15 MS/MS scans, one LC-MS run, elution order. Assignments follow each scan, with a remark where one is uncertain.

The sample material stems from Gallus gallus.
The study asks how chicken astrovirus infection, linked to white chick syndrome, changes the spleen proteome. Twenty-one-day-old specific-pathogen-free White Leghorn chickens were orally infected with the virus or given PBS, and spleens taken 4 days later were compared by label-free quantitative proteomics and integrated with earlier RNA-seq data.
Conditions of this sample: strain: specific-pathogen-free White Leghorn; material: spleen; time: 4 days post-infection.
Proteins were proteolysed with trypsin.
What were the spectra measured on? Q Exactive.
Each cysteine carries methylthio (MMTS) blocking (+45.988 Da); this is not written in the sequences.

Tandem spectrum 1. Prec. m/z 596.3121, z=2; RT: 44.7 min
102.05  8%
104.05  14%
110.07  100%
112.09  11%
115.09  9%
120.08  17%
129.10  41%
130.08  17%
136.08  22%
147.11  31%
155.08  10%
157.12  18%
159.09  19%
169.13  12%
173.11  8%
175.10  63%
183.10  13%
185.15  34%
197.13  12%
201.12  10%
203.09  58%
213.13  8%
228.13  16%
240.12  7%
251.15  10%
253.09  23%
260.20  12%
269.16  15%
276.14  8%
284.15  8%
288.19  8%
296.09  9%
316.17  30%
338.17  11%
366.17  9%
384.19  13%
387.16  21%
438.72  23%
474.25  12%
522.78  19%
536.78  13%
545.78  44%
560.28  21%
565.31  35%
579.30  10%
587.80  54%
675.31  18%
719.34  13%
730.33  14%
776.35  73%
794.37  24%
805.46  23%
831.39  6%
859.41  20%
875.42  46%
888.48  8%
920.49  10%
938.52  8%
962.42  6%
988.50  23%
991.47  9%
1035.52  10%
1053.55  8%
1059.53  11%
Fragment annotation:
147.11 y1+ +K
260.20 y2+ +I
938.52 y8+
1053.55 y9+ +D
253.09 b2+ +HD
794.37 b7+
129.10 y1-H2O+
776.35 b7-H2O+
110.07 immonium H
Possible identities: {"HDDLLAEHIK isolated at M+1": "firm"}

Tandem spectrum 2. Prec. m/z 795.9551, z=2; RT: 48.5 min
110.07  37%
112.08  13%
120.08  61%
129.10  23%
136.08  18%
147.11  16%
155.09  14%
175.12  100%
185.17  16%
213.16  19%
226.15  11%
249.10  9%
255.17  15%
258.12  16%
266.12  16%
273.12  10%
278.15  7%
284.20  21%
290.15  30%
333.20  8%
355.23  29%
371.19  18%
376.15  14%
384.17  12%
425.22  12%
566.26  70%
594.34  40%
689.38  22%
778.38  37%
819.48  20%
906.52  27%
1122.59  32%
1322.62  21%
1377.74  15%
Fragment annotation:
175.12 y1+ +R
594.34 y5+
819.48 y7+ +PK
906.52 y8+ +S
1122.59 y10+ +TD
1377.74 y13+ +AAI
689.38 y13++
213.16 b2+ +IV
284.20 b3+ +A
355.23 b4+ +A
185.17 a2+
226.15 internal PK
Possible identities: {"IVAAITDSPKPPPQR isolated at M+1": "firm"}

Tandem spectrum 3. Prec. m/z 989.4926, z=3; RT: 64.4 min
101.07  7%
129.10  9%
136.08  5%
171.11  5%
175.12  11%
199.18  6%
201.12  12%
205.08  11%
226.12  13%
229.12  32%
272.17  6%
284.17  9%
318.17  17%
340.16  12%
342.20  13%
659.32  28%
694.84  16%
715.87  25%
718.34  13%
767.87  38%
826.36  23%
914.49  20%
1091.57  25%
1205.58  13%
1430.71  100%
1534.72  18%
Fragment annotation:
284.17 y2+ +HK
1091.57 y9+
1430.71 y12+ +PQN
715.87 y12++
1534.72 b15+
767.87 b15++
129.10 y1-H2O+
659.32 b13-H2O++
694.84 b14-H2O++
226.12 internal QP
340.16 internal PQN
101.07 immonium Q
Possible identities: {"VPGNFHVSTHSATAQPQNPDMTHIIHK isolated at M+2": "tentative"}

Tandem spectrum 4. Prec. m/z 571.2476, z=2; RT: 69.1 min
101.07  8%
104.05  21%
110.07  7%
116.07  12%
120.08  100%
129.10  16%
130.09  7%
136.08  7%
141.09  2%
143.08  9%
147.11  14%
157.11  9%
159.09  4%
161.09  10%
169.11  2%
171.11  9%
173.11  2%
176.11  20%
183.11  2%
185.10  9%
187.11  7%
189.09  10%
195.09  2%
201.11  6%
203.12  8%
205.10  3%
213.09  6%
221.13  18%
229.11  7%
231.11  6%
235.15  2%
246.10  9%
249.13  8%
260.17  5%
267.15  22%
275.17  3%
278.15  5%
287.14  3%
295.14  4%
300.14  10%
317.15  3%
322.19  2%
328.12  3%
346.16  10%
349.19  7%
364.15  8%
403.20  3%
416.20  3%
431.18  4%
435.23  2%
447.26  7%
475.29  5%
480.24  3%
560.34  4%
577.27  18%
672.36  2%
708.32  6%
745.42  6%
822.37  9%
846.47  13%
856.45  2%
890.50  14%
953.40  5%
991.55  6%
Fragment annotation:
147.11 y1+ +K
278.15 y2+ +M
349.19 y3+ +A
708.32 y6+ +MPM
822.37 y7+ +N
953.40 y8+ +M
189.09 b2+ +ST
130.09 y1-NH3+
161.09 a2+
104.05 immonium M
Possible identities: {"STMNMPMAMK": "good"}

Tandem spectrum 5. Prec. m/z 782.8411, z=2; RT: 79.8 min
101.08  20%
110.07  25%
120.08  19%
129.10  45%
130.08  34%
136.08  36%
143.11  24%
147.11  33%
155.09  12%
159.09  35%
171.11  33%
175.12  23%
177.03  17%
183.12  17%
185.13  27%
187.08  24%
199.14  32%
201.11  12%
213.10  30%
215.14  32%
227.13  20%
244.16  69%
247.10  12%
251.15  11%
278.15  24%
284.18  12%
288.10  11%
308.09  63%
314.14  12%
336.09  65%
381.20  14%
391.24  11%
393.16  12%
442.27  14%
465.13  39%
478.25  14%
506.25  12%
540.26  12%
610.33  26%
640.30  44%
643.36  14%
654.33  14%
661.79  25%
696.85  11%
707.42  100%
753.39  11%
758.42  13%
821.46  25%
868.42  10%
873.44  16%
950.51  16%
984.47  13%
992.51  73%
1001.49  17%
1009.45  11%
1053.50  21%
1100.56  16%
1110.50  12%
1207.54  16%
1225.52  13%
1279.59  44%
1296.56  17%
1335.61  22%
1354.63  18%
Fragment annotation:
147.11 y1+ +K
758.42 y7+
873.44 y8+ +D
1001.49 y9+ +Q
1100.56 y10+ +V
336.09 b2+ +CW
465.13 b3+ +E
984.47 y9-NH3+
308.09 a2+
159.09 immonium W
Possible identities: {"CWEVQDN(+0.98)GQTIPK": "good"}

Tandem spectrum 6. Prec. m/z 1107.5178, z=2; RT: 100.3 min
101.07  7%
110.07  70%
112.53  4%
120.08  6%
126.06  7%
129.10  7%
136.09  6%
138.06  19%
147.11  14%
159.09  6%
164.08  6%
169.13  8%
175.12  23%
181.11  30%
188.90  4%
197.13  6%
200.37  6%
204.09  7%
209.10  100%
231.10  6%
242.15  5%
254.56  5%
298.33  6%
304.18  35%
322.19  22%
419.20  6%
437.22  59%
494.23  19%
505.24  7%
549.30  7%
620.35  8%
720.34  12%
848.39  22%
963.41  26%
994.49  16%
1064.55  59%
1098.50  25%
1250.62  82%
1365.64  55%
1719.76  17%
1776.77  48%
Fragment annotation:
175.12 y1+ +R
620.35 y5+
1064.55 y9+
1250.62 y11+ +GE
1365.64 y12+ +N(+0.98)
209.10 b2+ +HA
322.19 b3+ +L
437.22 b4+ +D
494.23 b5+ +G
720.34 b7+ +PE
848.39 b8+ +Q
963.41 b9+ +N(+0.98)
304.18 b3-H2O+
419.20 b4-H2O+
181.11 a2+
1098.50 precursor-NH3++
101.07 immonium Q
110.07 immonium H
120.08 immonium F
Possible identities: {"HALDGPEQN(+0.98)GEPEFAFQGIR isolated at M+1": "good"}

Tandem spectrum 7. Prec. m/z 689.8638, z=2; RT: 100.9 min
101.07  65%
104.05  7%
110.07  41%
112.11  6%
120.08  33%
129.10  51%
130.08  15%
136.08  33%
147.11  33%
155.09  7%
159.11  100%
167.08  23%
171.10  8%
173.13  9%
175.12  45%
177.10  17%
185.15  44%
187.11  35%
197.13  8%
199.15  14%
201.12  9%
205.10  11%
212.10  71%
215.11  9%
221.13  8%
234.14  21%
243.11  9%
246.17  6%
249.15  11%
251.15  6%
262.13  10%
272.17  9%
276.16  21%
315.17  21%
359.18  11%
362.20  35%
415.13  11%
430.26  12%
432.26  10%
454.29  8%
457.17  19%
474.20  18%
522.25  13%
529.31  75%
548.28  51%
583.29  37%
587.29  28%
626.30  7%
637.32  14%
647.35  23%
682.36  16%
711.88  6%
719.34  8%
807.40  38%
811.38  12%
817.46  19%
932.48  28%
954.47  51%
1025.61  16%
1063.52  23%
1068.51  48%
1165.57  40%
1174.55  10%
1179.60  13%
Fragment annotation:
175.12 y1+ +R
432.26 y4+ +GSI
529.31 y5+ +P
807.40 y7+ +DY
954.47 y8+ +F
1068.51 y9+ +N
1165.57 y10+ +P
583.29 y10++
474.20 internal PNFD
120.08 immonium F
136.08 immonium Y
Possible identities: {"VLPNFDYPGSIR isolated at M+1": "firm"}

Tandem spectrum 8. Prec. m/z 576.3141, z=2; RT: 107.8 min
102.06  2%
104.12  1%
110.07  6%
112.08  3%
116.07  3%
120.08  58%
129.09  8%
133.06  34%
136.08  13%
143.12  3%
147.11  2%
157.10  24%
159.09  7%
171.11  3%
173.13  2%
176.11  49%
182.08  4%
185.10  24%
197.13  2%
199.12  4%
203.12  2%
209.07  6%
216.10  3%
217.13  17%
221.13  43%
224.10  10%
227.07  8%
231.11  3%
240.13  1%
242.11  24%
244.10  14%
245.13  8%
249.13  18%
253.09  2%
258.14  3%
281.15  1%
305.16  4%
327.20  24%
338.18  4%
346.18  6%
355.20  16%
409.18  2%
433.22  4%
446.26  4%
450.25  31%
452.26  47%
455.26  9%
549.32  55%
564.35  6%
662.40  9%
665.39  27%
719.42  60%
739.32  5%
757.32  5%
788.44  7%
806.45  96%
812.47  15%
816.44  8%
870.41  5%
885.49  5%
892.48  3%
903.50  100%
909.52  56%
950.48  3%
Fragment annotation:
450.25 y4+
549.32 y5+ +V
662.40 y6+ +I
719.42 y7+ +G
806.45 y8+ +S
903.50 y9+ +P
452.26 y9++
249.13 b2+ +FT
346.18 b3+ +P
305.16 y2-NH3+
433.22 y4-NH3+
788.44 y8-H2O+
885.49 y9-H2O+
231.11 b2-H2O+
221.13 a2+
143.12 internal GI-CO
157.10 internal VG
171.11 internal GI
224.10 internal PSG-H2O
240.13 internal SGI-H2O
242.11 internal PSG
258.14 internal SGI
355.20 internal PSGI
120.08 immonium F
Possible identities: {"FTPSGIVGAFR": "firm"}

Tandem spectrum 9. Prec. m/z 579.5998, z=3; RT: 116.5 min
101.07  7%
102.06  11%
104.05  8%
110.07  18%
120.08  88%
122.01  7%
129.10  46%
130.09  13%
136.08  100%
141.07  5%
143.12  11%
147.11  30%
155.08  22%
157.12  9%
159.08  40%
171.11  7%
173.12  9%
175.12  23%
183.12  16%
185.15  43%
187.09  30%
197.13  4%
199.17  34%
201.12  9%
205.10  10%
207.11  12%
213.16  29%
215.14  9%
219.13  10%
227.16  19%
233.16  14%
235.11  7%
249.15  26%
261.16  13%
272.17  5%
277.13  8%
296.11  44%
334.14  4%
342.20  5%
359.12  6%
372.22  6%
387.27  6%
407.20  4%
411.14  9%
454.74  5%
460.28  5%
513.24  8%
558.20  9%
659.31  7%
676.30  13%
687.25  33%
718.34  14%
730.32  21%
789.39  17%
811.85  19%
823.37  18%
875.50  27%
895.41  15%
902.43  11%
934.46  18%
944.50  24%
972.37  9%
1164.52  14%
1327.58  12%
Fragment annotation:
147.11 y1+ +K
296.11 y2+ +C
411.14 y3+ +D
558.20 y4+ +F
687.25 y5+ +E
730.32 y12++
811.85 y13++ +Y
789.39 b7+
129.10 y1-H2O+
130.09 y1-NH3+
407.20 internal YSR
102.06 immonium E
120.08 immonium F
136.08 immonium Y
Possible identities: {"LYSRPGDFIEFDCK isolated at M+1": "firm"}

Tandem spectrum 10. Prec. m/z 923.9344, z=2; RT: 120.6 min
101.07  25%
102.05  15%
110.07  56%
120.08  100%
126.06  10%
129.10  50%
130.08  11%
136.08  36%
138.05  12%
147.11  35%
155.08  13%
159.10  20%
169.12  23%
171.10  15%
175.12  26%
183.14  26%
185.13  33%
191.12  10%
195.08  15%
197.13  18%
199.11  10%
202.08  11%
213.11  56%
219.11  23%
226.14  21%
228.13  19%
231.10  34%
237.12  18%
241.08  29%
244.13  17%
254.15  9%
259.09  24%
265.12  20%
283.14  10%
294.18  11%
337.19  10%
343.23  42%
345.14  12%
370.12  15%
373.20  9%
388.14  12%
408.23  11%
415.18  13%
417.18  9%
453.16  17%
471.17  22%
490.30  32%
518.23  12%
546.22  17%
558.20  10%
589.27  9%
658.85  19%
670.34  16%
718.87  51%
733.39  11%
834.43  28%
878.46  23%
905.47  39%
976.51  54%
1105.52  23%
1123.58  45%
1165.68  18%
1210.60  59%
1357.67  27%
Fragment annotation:
147.11 y1+ +K
343.23 y3+ +PV
490.30 y4+ +F
733.39 y6+ +QD
834.43 y7+ +T
905.47 y8+ +A
976.51 y9+ +A
1123.58 y10+ +F
1210.60 y11+ +S
1357.67 y12+ +F
259.09 b2+ +EE
388.14 b3+ +E
670.34 y12-H2O++
370.12 b3-H2O+
471.17 b4-H2O+
191.12 internal FA-CO
197.13 internal PV
219.11 internal FA
244.13 internal AAT
101.07 immonium Q
120.08 immonium F
Possible identities: {"EEETFSFAATQDFPVK isolated at M+1": "firm"}

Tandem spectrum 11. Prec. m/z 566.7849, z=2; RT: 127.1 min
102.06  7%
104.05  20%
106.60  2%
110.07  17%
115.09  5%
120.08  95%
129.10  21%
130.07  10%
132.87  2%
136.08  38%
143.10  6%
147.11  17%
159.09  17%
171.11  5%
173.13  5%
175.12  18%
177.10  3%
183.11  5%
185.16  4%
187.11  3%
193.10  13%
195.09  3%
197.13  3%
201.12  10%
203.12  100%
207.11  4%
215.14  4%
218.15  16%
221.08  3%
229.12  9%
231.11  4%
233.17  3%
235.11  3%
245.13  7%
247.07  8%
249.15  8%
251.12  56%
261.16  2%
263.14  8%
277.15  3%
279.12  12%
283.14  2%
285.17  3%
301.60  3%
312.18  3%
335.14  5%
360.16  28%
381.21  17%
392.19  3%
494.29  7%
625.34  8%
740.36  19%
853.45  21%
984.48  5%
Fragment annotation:
147.11 y1+ +K
218.15 y2+ +A
381.21 y3+ +Y
625.34 y5+ +ML
740.36 y6+ +D
853.45 y7+ +L
984.48 y8+ +M
279.12 b2+ +FM
201.12 y2-NH3+
251.12 a2+
207.11 internal YA-CO
229.12 internal LD
235.11 internal YA
245.13 internal ML
247.07 internal DM
277.15 internal LY
360.16 internal MLD
104.05 immonium M
120.08 immonium F
136.08 immonium Y
Possible identities: {"FMLDMLYAK isolated at M+1": "firm"}

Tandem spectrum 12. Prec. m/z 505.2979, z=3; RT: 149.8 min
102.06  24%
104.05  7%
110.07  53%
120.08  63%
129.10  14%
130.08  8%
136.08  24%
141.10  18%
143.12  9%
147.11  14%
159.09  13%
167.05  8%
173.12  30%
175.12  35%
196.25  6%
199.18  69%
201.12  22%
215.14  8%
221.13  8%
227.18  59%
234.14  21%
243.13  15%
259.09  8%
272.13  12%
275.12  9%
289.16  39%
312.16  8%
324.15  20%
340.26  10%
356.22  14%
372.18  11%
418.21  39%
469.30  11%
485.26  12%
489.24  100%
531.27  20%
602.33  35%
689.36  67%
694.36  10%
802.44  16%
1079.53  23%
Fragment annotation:
175.12 y1+ +R
289.16 y2+ +N
418.21 y3+ +E
489.24 y4+ +A
602.33 y5+ +L
689.36 y6+ +S
802.44 y7+ +L
227.18 b2+ +LL
340.26 b3+ +L
272.13 y2-NH3+
199.18 a2+
201.12 internal LS
215.14 internal LE-CO
243.13 internal LE
259.09 internal EE
356.22 internal LLE
372.18 internal LEE
469.30 internal LLLE
485.26 internal LLEE
102.06 immonium E
Possible identities: {"LLLLEELSLAENR isolated at M+1": "good"}

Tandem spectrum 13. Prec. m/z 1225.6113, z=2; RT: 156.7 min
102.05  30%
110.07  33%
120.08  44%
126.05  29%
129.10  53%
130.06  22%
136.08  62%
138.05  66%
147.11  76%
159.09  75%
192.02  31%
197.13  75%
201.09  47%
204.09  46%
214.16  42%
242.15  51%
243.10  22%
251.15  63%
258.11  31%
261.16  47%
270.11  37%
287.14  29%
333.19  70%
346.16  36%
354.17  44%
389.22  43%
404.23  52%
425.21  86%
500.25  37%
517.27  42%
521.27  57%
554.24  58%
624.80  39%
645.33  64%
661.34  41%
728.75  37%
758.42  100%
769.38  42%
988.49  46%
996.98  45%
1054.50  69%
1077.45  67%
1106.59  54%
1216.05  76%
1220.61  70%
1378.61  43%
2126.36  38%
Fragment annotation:
147.11 y1+ +K
261.16 y2+ +N
389.22 y3+ +Q
517.27 y4+ +Q
645.33 y5+ +Q
758.42 y6+ +L
1220.61 y10+
242.15 b2+ +QL
129.10 y1-H2O+
500.25 y4-NH3+
354.17 b3-NH3+
425.21 b4-NH3+
554.24 b5-NH3+
214.16 a2+
287.14 internal SQA
102.05 immonium E
120.08 immonium F
159.09 immonium W
Possible identities: {"QLEAESWSQAVDSLFLQQQNK isolated at M+1": "good"}

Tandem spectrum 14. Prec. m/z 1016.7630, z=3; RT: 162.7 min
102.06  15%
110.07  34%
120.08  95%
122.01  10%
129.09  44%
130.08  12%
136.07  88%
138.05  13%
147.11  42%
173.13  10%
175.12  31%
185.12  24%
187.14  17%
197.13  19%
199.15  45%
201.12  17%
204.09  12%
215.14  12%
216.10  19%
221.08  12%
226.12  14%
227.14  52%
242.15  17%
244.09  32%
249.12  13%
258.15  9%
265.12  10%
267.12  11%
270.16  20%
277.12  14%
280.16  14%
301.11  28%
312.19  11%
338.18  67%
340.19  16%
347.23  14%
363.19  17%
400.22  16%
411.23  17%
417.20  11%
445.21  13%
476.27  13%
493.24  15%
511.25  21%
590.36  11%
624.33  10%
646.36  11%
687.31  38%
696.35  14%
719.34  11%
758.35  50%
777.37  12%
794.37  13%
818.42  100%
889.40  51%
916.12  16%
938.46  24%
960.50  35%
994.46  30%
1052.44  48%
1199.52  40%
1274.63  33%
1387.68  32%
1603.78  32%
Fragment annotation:
175.12 y1+ +R
338.18 y2+ +Y
687.31 y5+ +YAD
758.35 y6+ +A
889.40 y7+ +M
1052.44 y8+ +Y
1199.52 y9+ +F
244.09 b2+ +NE
301.11 b3+ +G
994.46 b9+
216.10 a2+
102.06 immonium E
110.07 immonium H
120.08 immonium F
136.07 immonium Y
Possible identities: {"NEGIDLTHNPEFTTCEFYMAYADYR isolated at M+2": "good"}

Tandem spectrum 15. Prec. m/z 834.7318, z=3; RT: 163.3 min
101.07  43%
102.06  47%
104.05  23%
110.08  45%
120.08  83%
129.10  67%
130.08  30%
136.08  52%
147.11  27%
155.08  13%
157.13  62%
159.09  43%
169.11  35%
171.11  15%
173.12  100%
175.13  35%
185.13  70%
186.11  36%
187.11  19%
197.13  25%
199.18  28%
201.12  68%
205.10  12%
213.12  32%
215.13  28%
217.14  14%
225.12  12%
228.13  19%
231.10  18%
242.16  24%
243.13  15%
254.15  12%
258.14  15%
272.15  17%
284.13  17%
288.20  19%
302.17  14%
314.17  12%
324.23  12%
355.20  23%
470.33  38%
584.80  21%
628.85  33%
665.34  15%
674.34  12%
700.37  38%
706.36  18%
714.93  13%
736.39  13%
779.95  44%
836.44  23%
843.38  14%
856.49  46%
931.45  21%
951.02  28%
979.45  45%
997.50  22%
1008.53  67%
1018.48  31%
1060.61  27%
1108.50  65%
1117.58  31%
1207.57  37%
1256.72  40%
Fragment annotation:
147.11 y1+ +K
706.36 y6+
979.45 y9+ +GSE
1108.50 y10+ +E
1207.57 y11+ +V
302.17 b3+ +SIT
129.10 y1-H2O+
258.14 y2-H2O+
101.07 immonium Q
102.06 immonium E
Possible identities: {"SITESCTTLQALVEGSETSLEEK isolated at M+1": "good"}